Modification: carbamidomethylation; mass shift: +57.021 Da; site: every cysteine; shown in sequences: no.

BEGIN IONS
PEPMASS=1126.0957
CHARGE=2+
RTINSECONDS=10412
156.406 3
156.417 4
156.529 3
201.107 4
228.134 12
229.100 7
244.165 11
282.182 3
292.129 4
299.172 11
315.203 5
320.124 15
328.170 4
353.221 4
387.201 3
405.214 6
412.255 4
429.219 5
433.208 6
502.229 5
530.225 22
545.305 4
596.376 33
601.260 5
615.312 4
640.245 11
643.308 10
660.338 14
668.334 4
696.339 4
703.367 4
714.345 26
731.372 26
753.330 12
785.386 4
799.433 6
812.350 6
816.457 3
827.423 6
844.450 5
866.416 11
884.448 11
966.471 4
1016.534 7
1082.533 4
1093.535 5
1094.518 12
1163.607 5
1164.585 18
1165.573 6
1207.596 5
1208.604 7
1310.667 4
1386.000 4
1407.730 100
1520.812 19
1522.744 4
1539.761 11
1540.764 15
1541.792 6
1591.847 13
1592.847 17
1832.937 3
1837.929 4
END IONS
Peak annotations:
int(IN): 228.134
y2: 244.165
int(ALP): 282.182
a3: 292.129
int(NLA): 299.172
y3: 315.203
b3: 320.124
int(PIAA): 353.221
a4: 405.214
int(INLA): 412.255
b4: 433.208
b5-NH3: 530.225
y6: 596.376
b6-NH3: 643.308
b6: 660.338
b7-NH3: 714.345
b7: 731.372
a8: 816.457
b8-NH3: 827.423
b8: 844.450
y10: 1016.534
y11: 1163.607
y12: 1310.667
y13: 1407.730
y14: 1520.812
y15: 1591.847
y15 isotope: 1592.847
Proposed peptide: N[Deamidated]GFINLALPFFGFSEPIAAPK - tentative
Neutral mass: 2250.177 Da

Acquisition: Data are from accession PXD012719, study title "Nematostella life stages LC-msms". In terms of species, the sample is from Nematostella vectensis. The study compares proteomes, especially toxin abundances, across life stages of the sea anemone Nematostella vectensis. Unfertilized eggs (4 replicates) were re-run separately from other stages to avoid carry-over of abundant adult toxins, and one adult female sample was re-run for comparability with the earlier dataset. Cleavage enzyme: trypsin. How were the spectra acquired? On Q Exactive, using HCD.